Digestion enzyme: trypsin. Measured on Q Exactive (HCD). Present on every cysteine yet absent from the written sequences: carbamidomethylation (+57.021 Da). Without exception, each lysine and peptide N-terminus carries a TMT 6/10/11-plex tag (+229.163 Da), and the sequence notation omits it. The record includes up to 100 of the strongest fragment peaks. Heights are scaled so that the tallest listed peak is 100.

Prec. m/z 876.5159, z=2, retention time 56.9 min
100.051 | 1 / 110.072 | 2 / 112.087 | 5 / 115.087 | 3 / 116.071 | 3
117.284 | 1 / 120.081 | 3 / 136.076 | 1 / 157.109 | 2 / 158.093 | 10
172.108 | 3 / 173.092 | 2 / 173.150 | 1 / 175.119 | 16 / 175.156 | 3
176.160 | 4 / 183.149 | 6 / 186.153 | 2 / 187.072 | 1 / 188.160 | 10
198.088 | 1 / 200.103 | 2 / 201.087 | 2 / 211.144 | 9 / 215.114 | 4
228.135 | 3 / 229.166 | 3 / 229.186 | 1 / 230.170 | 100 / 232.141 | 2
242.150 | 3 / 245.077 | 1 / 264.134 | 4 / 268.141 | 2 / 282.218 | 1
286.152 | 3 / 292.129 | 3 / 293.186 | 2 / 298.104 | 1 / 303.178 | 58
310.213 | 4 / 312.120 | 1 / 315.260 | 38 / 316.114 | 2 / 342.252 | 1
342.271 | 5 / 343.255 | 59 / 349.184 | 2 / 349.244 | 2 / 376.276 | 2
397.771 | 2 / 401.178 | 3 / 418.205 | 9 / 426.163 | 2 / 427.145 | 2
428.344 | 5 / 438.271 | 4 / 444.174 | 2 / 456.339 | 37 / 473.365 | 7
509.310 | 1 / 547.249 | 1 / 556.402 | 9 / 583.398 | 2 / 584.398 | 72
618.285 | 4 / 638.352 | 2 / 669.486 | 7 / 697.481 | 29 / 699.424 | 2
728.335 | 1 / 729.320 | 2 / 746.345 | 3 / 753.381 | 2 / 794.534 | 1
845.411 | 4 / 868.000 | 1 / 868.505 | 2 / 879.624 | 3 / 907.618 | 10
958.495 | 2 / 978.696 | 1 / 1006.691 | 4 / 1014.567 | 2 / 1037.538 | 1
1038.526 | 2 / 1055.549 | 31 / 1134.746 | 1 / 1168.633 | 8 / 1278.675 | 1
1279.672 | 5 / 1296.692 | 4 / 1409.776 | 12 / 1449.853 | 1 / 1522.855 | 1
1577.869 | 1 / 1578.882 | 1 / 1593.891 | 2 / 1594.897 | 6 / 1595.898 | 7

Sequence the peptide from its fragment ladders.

With m/z 876.5159 and charge 2+, the precursor has a neutral mass of 1751.017 Da.

y series, read from the C-terminus, starting from water plus a proton (19.018):
y1 175.119: +156.101 = R
y2 232.141: +57.022 = G
y3 303.178: +71.037 = A
y4 418.205: +115.027 = D
y5 547.249: +129.044 = E
y6 618.285: +71.036 = A
y7 746.345: +128.060 = Q
y8 845.411: +99.066 = V
y9 958.495: +113.084 = L/I
y10 1055.549: +97.054 = P
y11 1168.633: +113.084 = L/I
y12 1296.692: +128.059 = Q
y13 1409.776: +113.084 = L/I
Subtract the last y ion from the whole peptide (MH+): 342.25 = L/I with the terminal +229.16

b ladder as read from the N-terminus, with a proton (1.007) as the base:
b1 343.255: +342.248 = L/I with the terminal +229.16
b2 456.339: +113.084 = L/I
b3 584.398: +128.059 = Q
b4 697.481: +113.083 = L/I
b5 794.534: +97.053 = P
b6 907.618: +113.084 = L/I
b7 1006.691: +99.073 = V
b8 1134.746: +128.055 = Q
b(n) 1449.853: +315.107 = perhaps E + W (order unknown)
MH+ less water exceeds the last b ion by 284.16, corresponding to perhaps Q + R (order unknown)

Result: ILQLPLVQAEDAGR, 1751.014 Da (calculated). The steps do not tell L from I, so the letters chosen there are not shown by the ladders.

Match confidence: high, 99%
Matched peaks: 112.09 imm R-NH3, 157.11 y1-H2O+, 158.09 y1-NH3+, 172.11 internal QA-CO, 173.09 internal AE-CO, 175.12 y1+, 183.15 internal LP-CO, 187.07 internal DA, 200.10 internal QA, 201.09 internal AE, 211.14 internal LP, 215.11 y2-NH3+, 228.14 internal VQ, 230.17 whole tag, 232.14 y2+, 242.15 internal LQ, 245.08 internal ED, 286.15 y3-NH3+, 298.10 internal AED-H2O, 303.18 y3+, 310.21 internal PLV, 315.26 a1+, 316.11 internal AED, 343.26 b1+, 401.18 y4-NH3+, 418.21 y4+, 428.34 a2+, 438.27 internal PLVQ, 444.17 internal QAED, 456.34 b2+, 509.31 internal PLVQA, 547.25 y5+, 556.40 a3+, 584.40 b3+, 618.29 y6+, 638.35 internal PLVQAE, 669.49 a4+, 697.48 b4+, 728.34 y7-H2O+, 729.32 y7-NH3+, 746.35 y7+, 794.53 b5+, 845.41 y8+, 868.00 prec-NH3++, 868.51 prec-NH3++ iso1, 879.62 a6+, 907.62 b6+, 958.50 y9+, 978.70 a7+, 1006.69 b7+, 1037.54 y10-H2O+, 1038.53 y10-NH3+, 1055.55 y10+, 1134.75 b8+, 1168.63 y11+, 1278.68 y12-H2O+, 1279.67 y12-NH3+, 1296.69 y12+, 1409.78 y13+, 1449.85 b11+